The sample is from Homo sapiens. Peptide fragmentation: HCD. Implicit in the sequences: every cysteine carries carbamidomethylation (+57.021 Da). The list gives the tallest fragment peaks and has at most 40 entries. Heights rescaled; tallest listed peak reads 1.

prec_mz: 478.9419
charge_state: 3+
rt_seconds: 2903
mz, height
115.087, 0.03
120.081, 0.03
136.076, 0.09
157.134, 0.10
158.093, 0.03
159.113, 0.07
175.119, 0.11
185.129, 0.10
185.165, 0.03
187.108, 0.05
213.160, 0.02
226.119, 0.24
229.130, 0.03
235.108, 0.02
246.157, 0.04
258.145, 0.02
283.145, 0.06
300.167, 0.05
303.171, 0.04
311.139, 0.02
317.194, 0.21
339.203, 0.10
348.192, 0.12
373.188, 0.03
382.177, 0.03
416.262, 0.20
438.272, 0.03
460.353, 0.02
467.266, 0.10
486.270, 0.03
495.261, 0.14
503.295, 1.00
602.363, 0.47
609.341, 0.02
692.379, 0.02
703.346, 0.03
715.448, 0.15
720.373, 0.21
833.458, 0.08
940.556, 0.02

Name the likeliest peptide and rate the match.
IAYFPQIVSVAAR (high)

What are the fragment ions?
503.295	y5
602.363	y6
226.119	int(PQ)
720.373	b6
317.194	y3
416.262	y4
715.448	y7
495.261	b4
348.192	b3
175.119	y1
157.134	a2
467.266	a4
339.203	int(PQI)
185.129	b2
136.076	imm. Y
833.458	b7
159.113	int(VS-CO)
283.145	int(YF-CO)
187.108	int(VS)
300.167	y3-NH3
246.157	y2
486.270	y5-NH3
185.165	int(IV-CO)
229.130	y2-NH3
703.346	b6-NH3
438.272	int(PQIV)
382.177	int(AYF)
120.081	imm. F
373.188	int(FPQ)
158.093	y1-NH3
692.379	a6
235.108	int(AY)
940.556	y9
258.145	int(SVA)
311.139	int(YF)
213.160	int(IV)

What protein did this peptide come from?
Isochorismatase domain-containing protein 2 (ISOC2, Q96AB3), residues 31 to 43.